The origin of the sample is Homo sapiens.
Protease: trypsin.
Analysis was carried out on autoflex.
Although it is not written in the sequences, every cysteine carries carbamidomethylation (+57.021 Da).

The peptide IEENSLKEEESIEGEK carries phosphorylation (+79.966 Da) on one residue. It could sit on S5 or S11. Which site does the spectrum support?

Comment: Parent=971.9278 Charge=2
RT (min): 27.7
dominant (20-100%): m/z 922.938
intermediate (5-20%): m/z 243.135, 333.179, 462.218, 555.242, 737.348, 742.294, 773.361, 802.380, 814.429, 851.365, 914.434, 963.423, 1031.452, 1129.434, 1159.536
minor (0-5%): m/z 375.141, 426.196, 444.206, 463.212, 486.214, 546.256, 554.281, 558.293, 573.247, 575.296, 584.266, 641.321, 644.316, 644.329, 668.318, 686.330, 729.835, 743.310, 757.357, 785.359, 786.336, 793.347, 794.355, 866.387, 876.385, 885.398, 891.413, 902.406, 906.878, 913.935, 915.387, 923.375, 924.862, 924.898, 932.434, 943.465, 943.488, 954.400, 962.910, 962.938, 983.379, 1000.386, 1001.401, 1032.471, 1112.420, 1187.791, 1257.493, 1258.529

With the modification on S11 there is a fit to y6 at 742.294, b7 at 814.429 and y9 at 1129.434; with it on S5 there is not. The modified residue is S11: IEENSLKEEES[Phospho]IEGEK.

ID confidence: 0.99
Matched peaks: 243.135 b2; 333.179 y3; 444.206 y4-H2O; 462.218 y4; 486.214 b4; 555.242 b5-H2O; 573.247 b5; 575.296 y5; 644.329 y6-H3PO4; 668.318 b6-H2O; 686.330 b6; 737.348 y13-H3PO4²⁺; 742.294 y6; 773.361 y7-H3PO4; 785.359 b14-H3PO4²⁺; 786.336 y13²⁺; 814.429 b7; 866.387 y15-H3PO4²⁺; 902.406 y8-H3PO4; 906.878 y15-NH3²⁺; 915.387 y15²⁺; 922.938 precursor-H3PO4²⁺; 943.465 b8; 962.938 precursor-H2O²⁺; 963.423 precursor-NH3²⁺; 983.379 y8-NH3; 1000.386 y8; 1031.452 y9-H3PO4; 1112.420 y9-NH3; 1129.434 y9; 1159.536 y10-H3PO4; 1257.493 y10